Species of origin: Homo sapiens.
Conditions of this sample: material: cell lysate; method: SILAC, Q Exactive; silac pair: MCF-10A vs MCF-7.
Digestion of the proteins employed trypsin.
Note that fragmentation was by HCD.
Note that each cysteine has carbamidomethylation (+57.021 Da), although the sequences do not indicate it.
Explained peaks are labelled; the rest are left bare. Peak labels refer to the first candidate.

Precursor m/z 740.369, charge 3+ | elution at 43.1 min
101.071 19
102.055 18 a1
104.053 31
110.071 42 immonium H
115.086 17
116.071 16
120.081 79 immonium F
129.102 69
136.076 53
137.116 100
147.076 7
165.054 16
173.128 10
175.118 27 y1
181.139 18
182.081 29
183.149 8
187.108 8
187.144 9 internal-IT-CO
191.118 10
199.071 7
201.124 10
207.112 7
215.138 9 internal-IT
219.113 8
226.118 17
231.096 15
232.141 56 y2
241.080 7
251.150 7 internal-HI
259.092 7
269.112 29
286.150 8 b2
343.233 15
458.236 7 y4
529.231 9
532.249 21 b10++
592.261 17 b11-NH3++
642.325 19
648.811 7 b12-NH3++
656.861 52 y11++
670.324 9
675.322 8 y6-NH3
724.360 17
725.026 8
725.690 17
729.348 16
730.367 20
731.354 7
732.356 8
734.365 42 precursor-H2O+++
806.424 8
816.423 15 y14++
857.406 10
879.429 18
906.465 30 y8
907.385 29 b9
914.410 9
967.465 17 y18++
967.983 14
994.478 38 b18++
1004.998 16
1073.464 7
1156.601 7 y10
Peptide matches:
* (ac)-SRGSSAGFDRHITIFSPEGR (90%)
Modifications: acetylation on the N-terminus | Calculated mass: 2218.0879 Da | Intensity explained: 42% | Observed mass: 2218.085 Da | Residues whose order the peaks leave open: S1-R2, G3-A6, G7-D9, H11-I12, T13-S16, P17-E18